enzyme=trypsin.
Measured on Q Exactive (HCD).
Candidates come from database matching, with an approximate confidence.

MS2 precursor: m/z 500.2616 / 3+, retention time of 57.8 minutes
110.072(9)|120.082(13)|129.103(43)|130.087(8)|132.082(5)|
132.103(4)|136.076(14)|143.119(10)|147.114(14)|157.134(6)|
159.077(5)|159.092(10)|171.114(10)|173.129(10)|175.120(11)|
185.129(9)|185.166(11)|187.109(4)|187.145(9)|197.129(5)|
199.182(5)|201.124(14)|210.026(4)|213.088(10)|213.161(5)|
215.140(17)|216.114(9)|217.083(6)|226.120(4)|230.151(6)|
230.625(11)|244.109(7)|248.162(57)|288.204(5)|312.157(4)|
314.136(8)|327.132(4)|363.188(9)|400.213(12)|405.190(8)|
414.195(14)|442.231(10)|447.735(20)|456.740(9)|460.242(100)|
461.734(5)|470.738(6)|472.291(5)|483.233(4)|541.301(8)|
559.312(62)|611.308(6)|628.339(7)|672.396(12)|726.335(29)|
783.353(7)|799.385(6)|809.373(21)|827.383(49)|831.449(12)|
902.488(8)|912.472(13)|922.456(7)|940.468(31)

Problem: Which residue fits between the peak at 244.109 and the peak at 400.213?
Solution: Measured gap 156.104 versus residue mass 156.101: a match to arginine (R).

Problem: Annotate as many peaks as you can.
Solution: 147.114 y1 | 248.162 y2 | 363.188 y3 | 460.242 y4 | 230.625 y4++ | 559.312 y5 | 672.396 y6 | 628.339 y12++ | 244.109 b2 | 400.213 b3 | 611.308 b6 | 726.335 b7 | 827.383 b8 | 414.195 b8++ | 940.468 b9 | 470.738 b9++ | 129.103 y1-H2O | 130.087 y1-NH3 | 230.151 y2-H2O | 442.231 y4-H2O | 541.301 y5-H2O | 809.373 b8-H2O | 405.190 b8-H2O++ | 922.456 b9-H2O | 461.734 b9-H2O++ | 216.114 a2 | 799.385 a8 | 912.472 a9 | 185.166 internal IV-CO | 187.145 internal TI-CO | 197.129 internal VP | 213.088 internal PD | 213.161 internal IV | 215.140 internal TI | 217.083 internal DT | 312.157 internal VPD | 314.136 internal PDT | 327.132 internal PGGD | 159.092 imm W

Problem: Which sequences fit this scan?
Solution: GWRPGGDTIVPDTK
Confidence: 99%
Other candidates: -

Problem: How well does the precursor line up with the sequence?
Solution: Calculation gives m/z 500.2598, hence an error of +3.6 ppm.